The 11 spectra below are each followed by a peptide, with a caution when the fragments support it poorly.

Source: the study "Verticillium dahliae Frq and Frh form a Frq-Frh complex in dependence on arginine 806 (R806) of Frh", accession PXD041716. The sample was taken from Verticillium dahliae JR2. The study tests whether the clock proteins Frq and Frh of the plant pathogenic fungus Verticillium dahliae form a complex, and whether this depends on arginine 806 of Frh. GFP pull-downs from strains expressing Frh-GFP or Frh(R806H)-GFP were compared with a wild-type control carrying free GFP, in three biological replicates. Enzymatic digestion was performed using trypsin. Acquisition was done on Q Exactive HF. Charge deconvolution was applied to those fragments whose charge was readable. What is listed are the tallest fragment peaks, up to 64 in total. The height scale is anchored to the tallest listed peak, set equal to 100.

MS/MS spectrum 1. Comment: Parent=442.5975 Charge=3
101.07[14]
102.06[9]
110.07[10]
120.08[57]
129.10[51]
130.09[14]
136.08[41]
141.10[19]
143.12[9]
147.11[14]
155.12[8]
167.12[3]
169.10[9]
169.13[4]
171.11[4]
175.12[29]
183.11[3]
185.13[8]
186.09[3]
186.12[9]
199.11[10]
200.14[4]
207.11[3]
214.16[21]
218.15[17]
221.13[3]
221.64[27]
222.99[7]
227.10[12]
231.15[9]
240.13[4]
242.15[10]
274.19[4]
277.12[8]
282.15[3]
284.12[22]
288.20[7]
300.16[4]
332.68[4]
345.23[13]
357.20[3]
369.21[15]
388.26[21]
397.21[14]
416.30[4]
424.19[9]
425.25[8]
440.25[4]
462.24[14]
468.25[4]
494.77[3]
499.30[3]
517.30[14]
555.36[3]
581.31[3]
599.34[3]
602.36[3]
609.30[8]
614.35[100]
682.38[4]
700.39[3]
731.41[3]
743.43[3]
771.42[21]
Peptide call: KLLEDTALPAVR
Estimated probability: 99%
Alternatives: -
Fragment assignments: 175.12 = y1, 274.19 = y2, 345.23 = y3, 221.64 = y4^2, 555.36 = y5, 599.34 = b5, 700.39 = b6, 771.42 = b7, 425.25 = y4-17, 169.13 = b3-18^2, 682.38 = b6-18, 743.43 = a7, 102.06 = imm(E)

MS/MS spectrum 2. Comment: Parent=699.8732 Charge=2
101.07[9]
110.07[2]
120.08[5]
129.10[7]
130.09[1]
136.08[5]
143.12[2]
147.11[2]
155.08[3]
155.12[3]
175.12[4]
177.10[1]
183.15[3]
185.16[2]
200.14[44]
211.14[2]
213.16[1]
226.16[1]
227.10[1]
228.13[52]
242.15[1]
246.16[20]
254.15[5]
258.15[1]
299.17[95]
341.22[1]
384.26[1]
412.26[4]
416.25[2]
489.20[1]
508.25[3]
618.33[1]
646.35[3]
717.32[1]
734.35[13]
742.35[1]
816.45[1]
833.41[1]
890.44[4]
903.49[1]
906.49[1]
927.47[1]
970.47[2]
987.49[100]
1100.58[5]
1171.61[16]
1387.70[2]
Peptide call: [+57.0215]-AVAIPGVPEFDAR
Estimated probability: 70%
Alternatives: -
Fragment assignments: 175.12 = y1, 246.16 = y2, 508.25 = y4, 734.35 = y6, 833.41 = y7, 890.44 = y8, 987.49 = y9, 1100.58 = y10, 1171.61 = y11, 228.13 = b2, 299.17 = b3, 412.26 = b4, 717.32 = y6-17, 970.47 = y9-17, 101.07 = a1, 200.14 = a2, 384.26 = a4, 155.08 = internal-PG, 183.15 = internal-IP-28, 211.14 = internal-IP, 227.10 = internal-PE, 254.15 = internal-PGV, 489.20 = internal-PEFD, 120.08 = imm(F)

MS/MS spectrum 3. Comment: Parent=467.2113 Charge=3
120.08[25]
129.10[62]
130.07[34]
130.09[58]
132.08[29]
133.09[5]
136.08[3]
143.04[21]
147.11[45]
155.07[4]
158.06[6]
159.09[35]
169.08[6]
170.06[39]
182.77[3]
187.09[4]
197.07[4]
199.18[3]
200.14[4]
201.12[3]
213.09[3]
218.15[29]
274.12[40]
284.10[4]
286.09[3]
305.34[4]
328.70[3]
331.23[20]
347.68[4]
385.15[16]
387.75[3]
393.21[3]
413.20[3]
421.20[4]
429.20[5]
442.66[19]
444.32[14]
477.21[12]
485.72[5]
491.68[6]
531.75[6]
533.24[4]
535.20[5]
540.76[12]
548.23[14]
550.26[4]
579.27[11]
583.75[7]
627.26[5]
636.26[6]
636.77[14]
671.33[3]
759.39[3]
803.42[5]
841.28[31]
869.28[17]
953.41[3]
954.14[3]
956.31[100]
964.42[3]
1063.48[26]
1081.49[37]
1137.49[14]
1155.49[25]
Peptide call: DWQEFPDILAK plus a calcium ion in place of two protons (+37.947 Da), site not determined
Estimated probability: 90%
Alternatives: -
Fragment assignments: 147.11 = y1, 218.15 = y2, 331.23 = y3, 444.32 = y4, 347.68 = y6^2, 956.31 = b7, 129.10 = y1-18, 130.09 = y1-17, 200.14 = y2-18, 201.12 = y2-17, 1081.49 = y9-17, 540.76 = y9-18^2, 284.10 = b2-18, 274.12 = a2, 477.21 = internal-PD[+37.9469]IL, 120.08 = imm(F), 159.09 = imm(W)

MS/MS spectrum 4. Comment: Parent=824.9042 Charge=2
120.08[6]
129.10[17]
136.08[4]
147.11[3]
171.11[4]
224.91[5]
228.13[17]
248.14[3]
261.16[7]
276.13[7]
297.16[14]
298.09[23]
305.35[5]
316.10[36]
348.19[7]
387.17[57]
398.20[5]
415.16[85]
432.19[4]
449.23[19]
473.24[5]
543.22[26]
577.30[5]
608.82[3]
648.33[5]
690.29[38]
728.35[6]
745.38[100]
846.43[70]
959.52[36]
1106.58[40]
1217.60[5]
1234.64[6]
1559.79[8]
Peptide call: C[+39.9949]TAVQFLTPAQTSNK
Estimated probability: 70%
Alternatives: -
Fragment assignments: 147.11 = y1, 261.16 = y2, 348.19 = y3, 449.23 = y4, 577.30 = y5, 648.33 = y6, 745.38 = y7, 846.43 = y8, 959.52 = y9, 1106.58 = y10, 1234.64 = y11, 316.10 = b3, 415.16 = b4, 543.22 = b5, 690.29 = b6, 129.10 = y1-18, 728.35 = y7-17, 608.82 = y11-18^2, 298.09 = b3-18, 387.17 = a4, 171.11 = internal-AV, 228.13 = internal-VQ, 248.14 = internal-QF-28, 276.13 = internal-QF, 297.16 = internal-PAQ, 398.20 = internal-TPAQ, 120.08 = imm(F)

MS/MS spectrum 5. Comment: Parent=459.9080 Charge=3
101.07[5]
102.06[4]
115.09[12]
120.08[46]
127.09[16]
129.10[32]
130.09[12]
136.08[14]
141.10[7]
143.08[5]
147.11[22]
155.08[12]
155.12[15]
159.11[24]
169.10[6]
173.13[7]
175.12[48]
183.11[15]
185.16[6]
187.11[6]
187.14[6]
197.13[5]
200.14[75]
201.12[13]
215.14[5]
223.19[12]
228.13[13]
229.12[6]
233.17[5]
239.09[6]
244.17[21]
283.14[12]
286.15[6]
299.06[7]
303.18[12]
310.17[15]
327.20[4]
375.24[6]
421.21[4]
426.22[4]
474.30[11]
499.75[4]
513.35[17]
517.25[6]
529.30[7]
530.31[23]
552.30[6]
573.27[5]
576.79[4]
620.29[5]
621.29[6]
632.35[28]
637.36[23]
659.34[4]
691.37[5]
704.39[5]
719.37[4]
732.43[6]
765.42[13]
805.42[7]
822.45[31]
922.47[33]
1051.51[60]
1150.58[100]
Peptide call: unidentified

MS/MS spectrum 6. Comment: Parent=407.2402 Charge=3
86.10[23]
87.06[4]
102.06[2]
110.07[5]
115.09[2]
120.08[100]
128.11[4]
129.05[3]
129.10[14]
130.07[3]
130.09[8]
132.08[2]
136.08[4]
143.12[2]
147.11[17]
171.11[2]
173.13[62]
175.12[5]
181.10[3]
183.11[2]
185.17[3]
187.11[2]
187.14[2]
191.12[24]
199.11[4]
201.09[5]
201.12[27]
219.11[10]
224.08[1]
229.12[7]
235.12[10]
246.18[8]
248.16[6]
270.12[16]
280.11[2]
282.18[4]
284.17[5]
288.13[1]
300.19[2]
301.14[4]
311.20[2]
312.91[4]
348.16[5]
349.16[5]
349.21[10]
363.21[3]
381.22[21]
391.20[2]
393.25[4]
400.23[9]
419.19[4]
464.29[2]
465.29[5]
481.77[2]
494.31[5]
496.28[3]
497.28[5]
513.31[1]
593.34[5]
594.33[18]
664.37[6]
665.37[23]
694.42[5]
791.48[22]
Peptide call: SIVEPTVLPHK
Estimated probability: 99%
Alternatives: -
Fragment assignments: 147.11 = y1, 284.17 = y2, 381.22 = y3, 191.12 = y3^2, 494.31 = y4, 694.42 = y6, 791.48 = y7, 201.12 = b2, 300.19 = b3, 129.10 = y1-18, 130.09 = y1-17, 183.11 = b2-18, 282.18 = b3-18, 173.13 = a2, 171.11 = internal-PT-28, 181.10 = internal-PT-18, 199.11 = internal-PT, 229.12 = internal-VE, 235.12 = internal-PH, 86.10 = imm(L/I), 102.06 = imm(E), 110.07 = imm(H)

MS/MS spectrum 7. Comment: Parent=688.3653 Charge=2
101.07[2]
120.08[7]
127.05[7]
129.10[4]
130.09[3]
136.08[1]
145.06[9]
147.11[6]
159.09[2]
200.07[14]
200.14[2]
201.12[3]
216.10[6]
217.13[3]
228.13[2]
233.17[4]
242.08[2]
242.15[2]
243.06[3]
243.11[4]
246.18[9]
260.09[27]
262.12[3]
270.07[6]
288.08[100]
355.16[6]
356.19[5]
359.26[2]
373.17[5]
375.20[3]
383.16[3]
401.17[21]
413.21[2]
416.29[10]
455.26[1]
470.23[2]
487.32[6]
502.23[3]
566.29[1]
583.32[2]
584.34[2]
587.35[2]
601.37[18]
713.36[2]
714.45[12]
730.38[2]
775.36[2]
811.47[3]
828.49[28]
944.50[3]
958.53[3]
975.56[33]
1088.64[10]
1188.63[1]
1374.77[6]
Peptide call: [+57.0215]-DDLFNINAGIVK
Estimated probability: 65%
Alternatives: DD[+57.0215]LFNINAGIVK 5%; D[+57.0215]DLFNINAGIVK 5%
Fragment assignments, taking the likeliest candidate: 147.11 = y1, 246.18 = y2, 359.26 = y3, 416.29 = y4, 487.32 = y5, 601.37 = y6, 714.45 = y7, 828.49 = y8, 975.56 = y9, 1088.64 = y10, 288.08 = b2, 401.17 = b3, 775.36 = b6, 129.10 = y1-18, 130.09 = y1-17, 584.34 = y6-17, 811.47 = y8-17, 958.53 = y9-17, 270.07 = b2-18, 383.16 = b3-18, 145.06 = a1, 260.09 = a2, 373.17 = a3, 200.14 = internal-NI-28, 228.13 = internal-NI, 242.15 = internal-AGI, 243.11 = internal-NAG, 262.12 = internal-FN, 356.19 = internal-INAG, 375.20 = internal-LFN, 413.21 = internal-NINA, 120.08 = imm(F)

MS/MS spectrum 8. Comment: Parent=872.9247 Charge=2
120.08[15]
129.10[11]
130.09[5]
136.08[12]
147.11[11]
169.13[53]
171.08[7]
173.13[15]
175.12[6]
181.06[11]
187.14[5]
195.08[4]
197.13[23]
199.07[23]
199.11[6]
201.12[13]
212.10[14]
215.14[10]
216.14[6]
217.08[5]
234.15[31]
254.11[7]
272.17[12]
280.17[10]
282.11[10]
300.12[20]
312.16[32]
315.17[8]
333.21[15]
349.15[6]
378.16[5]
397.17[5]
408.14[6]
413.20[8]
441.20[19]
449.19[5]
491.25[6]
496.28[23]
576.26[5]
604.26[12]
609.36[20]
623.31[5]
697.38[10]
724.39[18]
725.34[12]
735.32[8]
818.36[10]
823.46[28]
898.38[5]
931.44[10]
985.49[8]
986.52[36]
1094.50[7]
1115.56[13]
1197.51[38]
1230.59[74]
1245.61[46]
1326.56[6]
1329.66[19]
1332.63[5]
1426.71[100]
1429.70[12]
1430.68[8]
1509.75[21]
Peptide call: TVN[+0.9840]PSPYLFYINC[+57.0215]R
Estimated probability: 60%
Alternatives: TVNPSPYLFYINC[+57.0215]R via the M+1 peak 25%
Fragment assignments, taking the likeliest candidate: 175.12 = y1, 449.19 = y3, 725.34 = y5, 985.49 = y7, 1245.61 = y9, 623.31 = y9^2, 1332.63 = y10, 1429.70 = y11, 201.12 = b2, 413.20 = b4, 173.13 = a2, 120.08 = imm(F), 136.08 = imm(Y)

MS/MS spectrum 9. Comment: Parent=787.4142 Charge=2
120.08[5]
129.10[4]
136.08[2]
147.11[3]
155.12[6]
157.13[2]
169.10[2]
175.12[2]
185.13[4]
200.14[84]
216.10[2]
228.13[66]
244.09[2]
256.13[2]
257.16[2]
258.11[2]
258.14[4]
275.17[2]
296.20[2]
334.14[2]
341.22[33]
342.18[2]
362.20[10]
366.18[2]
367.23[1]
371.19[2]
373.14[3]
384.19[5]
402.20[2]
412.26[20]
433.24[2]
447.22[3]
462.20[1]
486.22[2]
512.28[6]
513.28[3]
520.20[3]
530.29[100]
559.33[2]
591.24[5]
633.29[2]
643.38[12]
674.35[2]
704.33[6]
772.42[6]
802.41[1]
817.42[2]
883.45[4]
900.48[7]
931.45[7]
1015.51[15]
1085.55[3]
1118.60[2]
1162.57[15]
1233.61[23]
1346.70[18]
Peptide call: [+57.0215]-AVIAFDQEIPASQK
Estimated probability: 70%
Alternatives: -
Fragment assignments: 147.11 = y1, 275.17 = y2, 362.20 = y3, 433.24 = y4, 530.29 = y5, 643.38 = y6, 772.42 = y7, 900.48 = y8, 1015.51 = y9, 1162.57 = y10, 1233.61 = y11, 1346.70 = y12, 228.13 = b2, 341.22 = b3, 412.26 = b4, 559.33 = b5, 674.35 = b6, 802.41 = b7, 931.45 = b8, 129.10 = y1-18, 257.16 = y2-18, 258.14 = y2-17, 512.28 = y5-18, 883.45 = y8-17, 200.14 = a2, 157.13 = internal-IA-28, 169.10 = internal-PA, 185.13 = internal-IA, 216.10 = internal-SQ, 244.09 = internal-DQ, 256.13 = internal-PAS, 258.11 = internal-QE, 334.14 = internal-AFD, 371.19 = internal-QEI, 373.14 = internal-DQE, 384.19 = internal-PASQ, 447.22 = internal-IAFD, 462.20 = internal-AFDQ, 486.22 = internal-DQEI, 520.20 = internal-FDQE, 120.08 = imm(F)

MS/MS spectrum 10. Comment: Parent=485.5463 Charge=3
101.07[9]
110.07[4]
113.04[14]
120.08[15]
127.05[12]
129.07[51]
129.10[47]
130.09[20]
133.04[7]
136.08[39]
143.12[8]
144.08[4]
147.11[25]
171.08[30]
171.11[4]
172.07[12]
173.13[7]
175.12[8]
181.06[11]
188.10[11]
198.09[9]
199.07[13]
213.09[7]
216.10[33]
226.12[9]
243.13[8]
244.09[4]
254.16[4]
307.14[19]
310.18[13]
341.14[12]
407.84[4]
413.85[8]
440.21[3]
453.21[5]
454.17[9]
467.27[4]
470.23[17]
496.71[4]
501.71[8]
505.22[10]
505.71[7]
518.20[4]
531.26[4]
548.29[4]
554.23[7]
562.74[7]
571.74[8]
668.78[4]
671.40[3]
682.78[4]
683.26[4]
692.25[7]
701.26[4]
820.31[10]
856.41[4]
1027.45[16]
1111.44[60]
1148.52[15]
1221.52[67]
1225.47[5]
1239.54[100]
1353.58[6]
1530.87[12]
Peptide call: TNPDQVVDQIC[+57.0215]K, carrying a calcium ion in place of two protons (+37.947 Da) at an undetermined site
Estimated probability: 90%
Alternatives: -
Fragment assignments: 147.11 = y1, 307.14 = y2, 548.29 = y4, 701.26 = y5, 1027.45 = y8, 571.74 = y9^2, 1239.54 = y10, 413.85 = y10^3, 1353.58 = y11, 216.10 = b2, 129.10 = y1-18, 130.09 = y1-17, 531.26 = y4-17, 505.22 = y8-18^2, 505.71 = y8-17^2, 562.74 = y9-18^2, 1221.52 = y10-18, 668.78 = y11-17^2, 198.09 = b2-18, 199.07 = b2-17, 188.10 = a2, 213.09 = internal-PD, 244.09 = internal-DQ, 341.14 = internal-PDQ, 440.21 = internal-PDQV, 692.25 = internal-PDQVVD[+37.9469], 101.07 = imm(Q), 133.04 = imm(C(cam))

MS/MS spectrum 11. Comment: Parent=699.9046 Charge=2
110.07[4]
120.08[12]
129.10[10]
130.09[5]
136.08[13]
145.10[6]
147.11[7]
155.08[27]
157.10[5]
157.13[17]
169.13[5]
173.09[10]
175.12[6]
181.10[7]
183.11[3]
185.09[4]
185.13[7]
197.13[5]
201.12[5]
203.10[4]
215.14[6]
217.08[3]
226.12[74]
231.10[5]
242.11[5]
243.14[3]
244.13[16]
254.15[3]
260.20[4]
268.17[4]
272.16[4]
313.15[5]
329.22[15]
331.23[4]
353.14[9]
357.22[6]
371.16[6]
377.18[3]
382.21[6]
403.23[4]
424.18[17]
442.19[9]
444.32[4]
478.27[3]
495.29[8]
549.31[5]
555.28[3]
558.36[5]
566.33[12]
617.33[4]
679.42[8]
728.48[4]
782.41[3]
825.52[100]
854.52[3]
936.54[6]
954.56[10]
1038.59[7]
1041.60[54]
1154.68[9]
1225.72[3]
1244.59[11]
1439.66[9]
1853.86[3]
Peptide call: ATAISEPGLNLAIK via the M+1 peak
Estimated probability: 99%
Alternatives: -
Fragment assignments: 147.11 = y1, 260.20 = y2, 331.23 = y3, 444.32 = y4, 558.36 = y5, 825.52 = y8, 954.56 = y9, 1041.60 = y10, 1154.68 = y11, 1225.72 = y12, 173.09 = b2, 244.13 = b3, 357.22 = b4, 129.10 = y1-18, 130.09 = y1-17, 155.08 = b2-18, 226.12 = b3-18, 555.28 = b6-18, 145.10 = a2, 329.22 = a4, 157.13 = internal-AI-28, 183.11 = internal-IS-18, 185.13 = internal-AI, 201.12 = internal-IS, 217.08 = internal-SE, 254.15 = internal-AIS-18, 268.17 = internal-PGL, 272.16 = internal-AIS, 371.16 = internal-SEPG, 382.21 = internal-PGLN, 495.29 = internal-PGLNL, 566.33 = internal-PGLNLA